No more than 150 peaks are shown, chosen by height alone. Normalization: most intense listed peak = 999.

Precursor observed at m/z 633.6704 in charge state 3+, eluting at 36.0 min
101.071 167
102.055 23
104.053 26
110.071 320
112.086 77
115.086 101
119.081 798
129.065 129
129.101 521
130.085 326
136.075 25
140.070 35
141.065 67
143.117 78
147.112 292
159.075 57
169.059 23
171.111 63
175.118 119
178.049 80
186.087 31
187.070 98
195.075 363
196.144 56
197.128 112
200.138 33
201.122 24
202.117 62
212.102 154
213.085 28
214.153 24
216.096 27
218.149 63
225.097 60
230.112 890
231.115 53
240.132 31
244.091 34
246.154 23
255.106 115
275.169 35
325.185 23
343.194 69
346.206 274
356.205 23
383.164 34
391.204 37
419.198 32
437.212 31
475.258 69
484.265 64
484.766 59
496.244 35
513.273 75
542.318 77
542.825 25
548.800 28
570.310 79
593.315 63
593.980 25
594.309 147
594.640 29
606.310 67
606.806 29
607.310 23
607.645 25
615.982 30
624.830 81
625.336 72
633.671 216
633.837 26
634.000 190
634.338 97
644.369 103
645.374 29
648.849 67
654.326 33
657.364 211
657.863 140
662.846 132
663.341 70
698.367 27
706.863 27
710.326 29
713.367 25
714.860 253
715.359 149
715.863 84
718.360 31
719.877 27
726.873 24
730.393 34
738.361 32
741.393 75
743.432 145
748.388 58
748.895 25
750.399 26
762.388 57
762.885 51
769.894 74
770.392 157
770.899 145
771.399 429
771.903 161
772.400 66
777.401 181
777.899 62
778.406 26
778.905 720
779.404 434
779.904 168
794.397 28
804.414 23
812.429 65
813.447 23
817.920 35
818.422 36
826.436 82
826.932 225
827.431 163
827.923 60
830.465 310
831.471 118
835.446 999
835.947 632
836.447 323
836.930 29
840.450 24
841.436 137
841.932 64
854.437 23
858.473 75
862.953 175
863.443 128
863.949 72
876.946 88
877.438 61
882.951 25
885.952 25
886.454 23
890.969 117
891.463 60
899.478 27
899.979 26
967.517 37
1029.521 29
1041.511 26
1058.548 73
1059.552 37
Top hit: TQLGADRVAEQLRDAGAK (confident, 99%)
Modified residues: none
Explained intensity: 56%
Bond coverage: 11 of 17
From protein: ATP-dependent RNA helicase (SCO4096, Q9RKJ0)
Residues: 309-326
Organism: Streptomyces coelicolor
Observed mass: 1897.989 Da
Residues whose order the peaks leave open: A5-D6, R7-V8, A9-E10, Q11-D14
Explained peaks: Imm-Q at 101.071 | Imm-E at 102.055 | Imm-R-NH3 at 112.086 | int. GA at 129.065 | y1-H2O at 129.101 | y1-NH3 at 130.085 | int. LG-CO at 143.117 | y1 at 147.112 | int. LG at 171.111 | y2-H2O at 200.138 | y2-NH3 at 201.122 | a2 at 202.117 | b2-H2O at 212.102 | b2-NH3 at 213.085 | y2 at 218.149 | b2 at 230.112 | b2 isotope at 231.115 | int. GAD at 244.091 | y3 at 275.169 | b3-H2O at 325.185 | b3 at 343.194 | y4 at 346.206 | int. QLRD at 513.273 | y11-H2O++ at 570.310 | prec+++ at 633.671 | prec+++ isotope at 634.000 | prec+++ 2nd isotope at 634.338 | y12-NH3++ at 648.849 | y12++ at 657.364 | y12++ isotope at 657.863 | y14-H2O++ at 741.393 | y14++ at 750.399 | y15-H2O++ at 769.894 | y15-NH3++ at 770.392 | y15-NH3++ isotope at 770.899 | b14++ at 777.401 | b14++ isotope at 777.899 | b14++ 2nd isotope at 778.406 | y15++ at 778.905 | y15++ isotope at 779.404 | y15++ 2nd isotope at 779.904 | y16-H2O++ at 826.436 | y16-NH3++ at 826.932 | y16-NH3++ isotope at 827.431 | y16++ at 835.446 | y16++ isotope at 835.947 | y16++ 2nd isotope at 836.447 | y8 at 858.473 | b17++ at 876.946 | y17-NH3++ at 890.969 | y17++ at 899.478 | y17++ isotope at 899.979 | y10 at 1058.548 | y10 isotope at 1059.552
Likely also present: EGIHSVGELVAR (2+), giving y1 at 175.118 | b2 at 187.070 | y2 at 246.154 | b4 at 437.212 | y6 at 644.369 | y7 at 743.432 | y8 at 830.465

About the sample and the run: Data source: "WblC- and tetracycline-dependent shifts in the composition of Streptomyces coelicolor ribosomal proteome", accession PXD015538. organism=Streptomyces coelicolor A3(2). Sample conditions: strain: A3(2); material: 70S ribosome fraction; genotype: wild type; treatment: untreated. Proteolysis: trypsin. Instrument: Q Exactive (fragmentation by HCD).